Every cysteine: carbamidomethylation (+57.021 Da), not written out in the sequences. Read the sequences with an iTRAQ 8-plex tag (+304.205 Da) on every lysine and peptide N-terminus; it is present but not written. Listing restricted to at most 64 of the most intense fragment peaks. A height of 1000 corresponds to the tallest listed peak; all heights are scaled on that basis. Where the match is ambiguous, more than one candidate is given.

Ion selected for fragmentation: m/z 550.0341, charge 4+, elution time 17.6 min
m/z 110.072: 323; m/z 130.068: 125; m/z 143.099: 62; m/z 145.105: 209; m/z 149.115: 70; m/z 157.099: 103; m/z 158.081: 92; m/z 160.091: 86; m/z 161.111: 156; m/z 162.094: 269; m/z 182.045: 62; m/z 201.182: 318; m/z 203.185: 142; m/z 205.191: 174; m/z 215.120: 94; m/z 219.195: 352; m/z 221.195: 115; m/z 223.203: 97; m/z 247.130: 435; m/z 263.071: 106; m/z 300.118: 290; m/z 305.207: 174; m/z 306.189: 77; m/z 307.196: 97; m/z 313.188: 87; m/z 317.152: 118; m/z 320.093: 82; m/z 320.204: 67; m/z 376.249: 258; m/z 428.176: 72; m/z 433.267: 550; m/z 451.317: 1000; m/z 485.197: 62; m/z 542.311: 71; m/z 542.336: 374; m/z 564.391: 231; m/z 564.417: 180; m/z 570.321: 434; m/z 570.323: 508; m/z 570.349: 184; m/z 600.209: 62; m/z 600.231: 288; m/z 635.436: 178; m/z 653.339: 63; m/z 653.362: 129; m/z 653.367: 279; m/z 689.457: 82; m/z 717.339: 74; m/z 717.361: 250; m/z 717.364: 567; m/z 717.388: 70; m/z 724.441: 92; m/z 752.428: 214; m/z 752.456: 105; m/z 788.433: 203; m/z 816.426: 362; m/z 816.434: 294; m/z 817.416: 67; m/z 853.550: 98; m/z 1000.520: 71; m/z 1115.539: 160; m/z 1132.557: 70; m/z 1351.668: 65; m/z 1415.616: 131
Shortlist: {"AGHM(ox)VPSDQGDM(ox)ALK": 0.99}
PTMs: oxidation on M4 and oxidation on M12
Chemical formula: C78[13C]14H153N25[15N]2O30S2
Calculated mass: 2196.1128 Da
Cleavages seen: 9 of 14
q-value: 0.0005
Protein: Carboxypeptidase (SCPEP1, A0ABI7ZWC6)
Residues: 426-440
Species: Felis catus
Observed mass: 2196.107 Da
Order not shown by the fragments: P6-S7, Q9-M12, A13-L14
Explained peaks: 110.072: immonium H; 300.118: internal PSD; 320.093: internal GDM(ox); 376.249: b1; 428.176: internal PSDQ; 433.267: b2; 451.317: y1; 485.197: internal PSDQG; 542.336: a3; 570.323: b3; 635.436: y3; 653.367: b4-CH4SO; 717.364: b4; 752.428: b5-CH4SO; 788.433: a5; 816.434: b5; 1000.520: b7; 1115.539: b8

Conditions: The sample under study is from Felis catus. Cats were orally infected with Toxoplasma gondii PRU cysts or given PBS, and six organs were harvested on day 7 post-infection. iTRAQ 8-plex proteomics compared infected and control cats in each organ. The sample: time: 7 days post-infection. Digestion protease: trypsin. Instrument = TripleTOF 5600.